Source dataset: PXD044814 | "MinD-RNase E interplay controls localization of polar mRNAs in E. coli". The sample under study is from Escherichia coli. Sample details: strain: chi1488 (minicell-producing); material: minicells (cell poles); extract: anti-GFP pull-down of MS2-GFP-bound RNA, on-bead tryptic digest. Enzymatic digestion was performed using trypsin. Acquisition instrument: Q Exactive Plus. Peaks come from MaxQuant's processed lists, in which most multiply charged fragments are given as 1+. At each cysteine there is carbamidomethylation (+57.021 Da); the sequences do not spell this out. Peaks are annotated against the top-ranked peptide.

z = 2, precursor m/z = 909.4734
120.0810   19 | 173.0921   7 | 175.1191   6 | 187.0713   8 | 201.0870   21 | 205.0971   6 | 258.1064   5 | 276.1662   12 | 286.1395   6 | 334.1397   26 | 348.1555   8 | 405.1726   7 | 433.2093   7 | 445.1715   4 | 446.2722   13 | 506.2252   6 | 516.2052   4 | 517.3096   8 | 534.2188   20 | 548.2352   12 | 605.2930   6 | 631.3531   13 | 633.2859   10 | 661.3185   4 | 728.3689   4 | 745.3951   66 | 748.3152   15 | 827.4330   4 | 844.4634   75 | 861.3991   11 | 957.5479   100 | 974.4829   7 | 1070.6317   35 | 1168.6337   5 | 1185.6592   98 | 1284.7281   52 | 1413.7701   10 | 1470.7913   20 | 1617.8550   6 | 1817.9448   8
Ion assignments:
175.12: y1 +R
276.17: y2 +T
446.27: y4 +GI
517.31: y5 +A
631.35: y6 +N
745.40: y7 +N
844.46: y8 +V
957.55: y9 +L
1070.63: y10 +I
1185.66: y11 +D
1284.73: y12 +V
1413.77: y13 +E
1470.79: y14 +G
1617.86: y15 +F
201.09: b2 +AE
348.16: b3 +F
405.17: b4 +G
534.22: b5 +E
633.29: b6 +V
748.32: b7 +D
861.40: b8 +I
974.48: b9 +L
728.37: y7-NH3
827.43: y8-NH3
1168.63: y11-NH3
516.21: b5-H2O
173.09: a2
506.23: a5
605.29: a6
1817.94: precursor
187.07: int(GE)
205.10: int(FG)
286.14: int(GEV)
334.14: int(EFG)
433.21: int(FGEV)
120.08: Imm-F
Peptide call: AEFGEVDILVNNAGITR (prob. 0.99)
Explained intensity: 97%
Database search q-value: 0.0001
Order not fixed by the main ion series: A1-E2, G14-I15